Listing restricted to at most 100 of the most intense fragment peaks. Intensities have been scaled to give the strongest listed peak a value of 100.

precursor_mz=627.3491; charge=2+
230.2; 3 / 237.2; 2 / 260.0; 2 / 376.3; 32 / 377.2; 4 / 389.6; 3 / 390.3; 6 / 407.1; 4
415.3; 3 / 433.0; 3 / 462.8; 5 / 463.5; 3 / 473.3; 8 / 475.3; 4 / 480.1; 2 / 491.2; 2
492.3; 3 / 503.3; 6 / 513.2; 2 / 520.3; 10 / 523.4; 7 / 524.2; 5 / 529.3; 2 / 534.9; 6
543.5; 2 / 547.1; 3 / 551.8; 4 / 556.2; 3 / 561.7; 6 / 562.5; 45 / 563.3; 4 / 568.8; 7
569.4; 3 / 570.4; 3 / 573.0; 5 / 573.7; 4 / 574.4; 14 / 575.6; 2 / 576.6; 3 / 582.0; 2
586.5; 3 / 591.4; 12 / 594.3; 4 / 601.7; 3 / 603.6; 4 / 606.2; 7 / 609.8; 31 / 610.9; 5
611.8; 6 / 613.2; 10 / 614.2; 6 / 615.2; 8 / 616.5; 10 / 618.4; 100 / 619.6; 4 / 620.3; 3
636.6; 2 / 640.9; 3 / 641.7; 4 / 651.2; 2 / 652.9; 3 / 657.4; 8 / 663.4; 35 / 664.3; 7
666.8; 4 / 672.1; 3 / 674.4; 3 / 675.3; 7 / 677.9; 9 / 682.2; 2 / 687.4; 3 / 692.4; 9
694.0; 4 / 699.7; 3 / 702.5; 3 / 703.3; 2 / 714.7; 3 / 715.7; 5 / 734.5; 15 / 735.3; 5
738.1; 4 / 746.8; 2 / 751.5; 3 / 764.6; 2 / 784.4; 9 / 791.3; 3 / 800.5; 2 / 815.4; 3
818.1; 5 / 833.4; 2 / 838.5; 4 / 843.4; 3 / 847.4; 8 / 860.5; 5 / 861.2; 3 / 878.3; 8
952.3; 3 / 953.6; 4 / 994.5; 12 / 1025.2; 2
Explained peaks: 376.3 y1 +K[TMT6plex] | 562.5 y2 +W | 663.4 y3 +T | 734.5 y4 +A | 994.5 y6 +FL | 520.3 b4 | 591.4 b5 +A | 692.4 b6 +T | 878.3 b7 +W | 503.3 b4-NH3 | 574.4 b5-NH3 | 674.4 b6-H2O | 675.3 b6-NH3 | 860.5 b7-H2O | 618.4 precursor-H2O++ | 377.2 y1 13C | 563.3 y2 13C | 575.6 b5-NH3 13C | 664.3 y3 13C
Top hit: QMFLATWK[TMT6plex]
Match confidence: 0.99
Close rivals: none found
PTMs: a TMT 6/10/11-plex tag on K8
Elemental formula: C57[13C]4H93N12[15N]O13S
Calculated monoisotopic mass: 1252.6841 Da
Mass error: -0.4 ppm
Backbone bonds with an ion: 5 of 7
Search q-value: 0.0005
Measured neutral mass: 1252.684 Da

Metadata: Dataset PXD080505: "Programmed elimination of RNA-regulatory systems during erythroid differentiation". The study's record names Homo sapiens and Mus musculus. Digestion protease: trypsin. The experiment used CID for fragmentation. The fragment scans are low resolution (about ±0.5 m/z).